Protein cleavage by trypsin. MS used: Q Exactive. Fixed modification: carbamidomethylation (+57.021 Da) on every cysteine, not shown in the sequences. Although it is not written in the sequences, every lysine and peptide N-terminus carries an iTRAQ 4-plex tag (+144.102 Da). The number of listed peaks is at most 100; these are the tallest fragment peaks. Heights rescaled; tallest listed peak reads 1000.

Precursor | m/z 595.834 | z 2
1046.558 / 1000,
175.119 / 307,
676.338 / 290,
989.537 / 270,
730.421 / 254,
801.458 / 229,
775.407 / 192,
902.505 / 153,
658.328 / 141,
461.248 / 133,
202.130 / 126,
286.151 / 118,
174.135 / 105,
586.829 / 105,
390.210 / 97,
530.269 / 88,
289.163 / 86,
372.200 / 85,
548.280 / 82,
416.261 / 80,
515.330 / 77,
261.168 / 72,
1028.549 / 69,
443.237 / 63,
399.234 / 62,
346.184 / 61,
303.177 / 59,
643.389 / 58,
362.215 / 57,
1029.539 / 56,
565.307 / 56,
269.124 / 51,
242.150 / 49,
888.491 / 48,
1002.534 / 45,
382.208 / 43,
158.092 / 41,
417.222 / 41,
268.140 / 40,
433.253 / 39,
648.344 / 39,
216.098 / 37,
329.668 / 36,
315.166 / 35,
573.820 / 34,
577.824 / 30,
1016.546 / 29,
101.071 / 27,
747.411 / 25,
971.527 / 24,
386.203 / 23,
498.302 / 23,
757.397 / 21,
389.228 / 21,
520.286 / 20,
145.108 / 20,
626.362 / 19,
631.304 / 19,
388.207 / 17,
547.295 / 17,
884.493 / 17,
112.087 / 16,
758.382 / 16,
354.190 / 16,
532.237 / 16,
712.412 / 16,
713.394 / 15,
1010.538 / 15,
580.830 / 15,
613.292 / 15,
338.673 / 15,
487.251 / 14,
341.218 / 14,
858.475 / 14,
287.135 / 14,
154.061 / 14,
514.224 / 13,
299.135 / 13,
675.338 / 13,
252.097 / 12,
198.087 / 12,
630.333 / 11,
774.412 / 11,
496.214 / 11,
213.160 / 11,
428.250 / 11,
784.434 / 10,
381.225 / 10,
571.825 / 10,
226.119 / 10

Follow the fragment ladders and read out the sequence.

The precursor has m/z 595.834 and charge 2+, which gives a neutral mass of 1189.653 Da.

y series | from C-terminus | start H2O + H+ (19.018):
y1 175.119: +156.101 = R
y2 303.177: +128.058 = Q
y3 416.261: +113.084 = L/I
y4 515.330: +99.069 = V
y5 643.389: +128.059 = Q
y6 730.421: +87.032 = S
y7 801.458: +71.037 = A
y8 902.505: +101.047 = T
y9 989.537: +87.032 = S
Subtracting the last y ion from MH+: 201.12 = G with the terminal +144.10

Take a proton (1.007) as the start and read the b series from the N-terminus:
b1 202.130: +201.123 = G with the terminal +144.10
b2 289.163: +87.033 = S
b3 390.210: +101.047 = T
b4 461.248: +71.038 = A
b5 548.280: +87.032 = S
b6 676.338: +128.058 = Q
b7 775.407: +99.069 = V
b8 888.491: +113.084 = L/I
b9 1016.546: +128.055 = Q
Whole peptide (MH+, less water) minus the last b ion: 156.10 = R

Match: GSTASQVLQR, calculated mass 1189.654 Da. Telling L from I takes more than these masses.

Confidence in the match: very strong, 99%
Labelled peaks: imm. Q = 101.071, imm. R-NH3 = 112.087, cleaved tag = 145.108, y1-NH3 = 158.092, a1 = 174.135, y1 = 175.119, internal SQ-H2O = 198.087, b1 = 202.130, internal VL = 213.160, internal SQ = 216.098, internal LQ = 242.150, a2 = 261.168, internal ASQ-H2O = 269.124, y2-NH3 = 286.151, internal ASQ = 287.135, b2 = 289.163, y2 = 303.177, internal SQV = 315.166, internal QVL = 341.218, a3 = 362.215, b3-H2O = 372.200, internal ASQV = 386.203, b3 = 390.210, y3-NH3 = 399.234, y3 = 416.261, internal SQVL = 428.250, a4 = 433.253, b4-H2O = 443.237, b4 = 461.248, y4-NH3 = 498.302, y4 = 515.330, a5 = 520.286, b5-H2O = 530.269, b5 = 548.280, p-H2O^2+ = 586.829, y5-NH3 = 626.362, y5 = 643.389, a6 = 648.344, b6-H2O = 658.328, b6 = 676.338, y6-H2O = 712.412, y6-NH3 = 713.394, y6 = 730.421, a7 = 747.411, b7-H2O = 757.397, b7-NH3 = 758.382, b7 = 775.407, y7-NH3 = 784.434, y7 = 801.458, y8-H2O = 884.493, b8 = 888.491, y8 = 902.505, y9-H2O = 971.527, y9 = 989.537, b9 = 1016.546